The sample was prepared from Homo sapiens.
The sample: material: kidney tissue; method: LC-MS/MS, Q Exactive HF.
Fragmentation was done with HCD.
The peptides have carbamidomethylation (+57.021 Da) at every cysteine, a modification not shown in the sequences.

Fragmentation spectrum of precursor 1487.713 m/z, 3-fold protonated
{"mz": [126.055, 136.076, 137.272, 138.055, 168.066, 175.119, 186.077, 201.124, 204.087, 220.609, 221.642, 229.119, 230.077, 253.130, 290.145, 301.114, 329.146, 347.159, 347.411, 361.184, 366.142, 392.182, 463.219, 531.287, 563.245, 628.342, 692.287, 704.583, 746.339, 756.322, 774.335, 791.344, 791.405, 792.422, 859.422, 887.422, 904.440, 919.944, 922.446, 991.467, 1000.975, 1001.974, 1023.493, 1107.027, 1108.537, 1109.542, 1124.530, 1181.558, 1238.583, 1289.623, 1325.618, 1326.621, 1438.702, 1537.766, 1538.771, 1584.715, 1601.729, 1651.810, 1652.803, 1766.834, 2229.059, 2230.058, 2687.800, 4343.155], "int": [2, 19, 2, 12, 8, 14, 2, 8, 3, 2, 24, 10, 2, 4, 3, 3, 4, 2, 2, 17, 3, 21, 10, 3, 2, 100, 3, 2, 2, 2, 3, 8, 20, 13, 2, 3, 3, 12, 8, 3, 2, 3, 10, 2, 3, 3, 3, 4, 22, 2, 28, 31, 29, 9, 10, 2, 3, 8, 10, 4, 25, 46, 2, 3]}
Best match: GIHETTFNSIMKCDVDIRKDLYAN(+0.98)TVLSGGTTMYPGIADR 0.40 or GIHETTFN(+0.98)SIMKCDVDIRKDLYANTVLSGGTTMYPGIADR 0.35 or GIHETTFNSIMKCDVDIRKDLYANTVLSGGTTMYPGIADR via the M+1 peak 0.15
Observed mass: 4460.117 Da
Peaks accounted for, assuming the first:
mz,ion
628.342,y6
1326.621,y13 iso1
1438.702,y14
1325.618,y13
1238.583,y12
392.182,internal DLY
791.405,y7
136.076,immonium Y
361.184,y3
175.119,y1
229.119,internal DI
463.219,internal DLYA
1538.771,y15 iso1
1023.493,y9
1537.766,y15
201.124,internal SI
922.446,y8
1181.558,y11
531.287,y5
290.145,y2
904.440,y8-H2O
1108.537,y21(2+)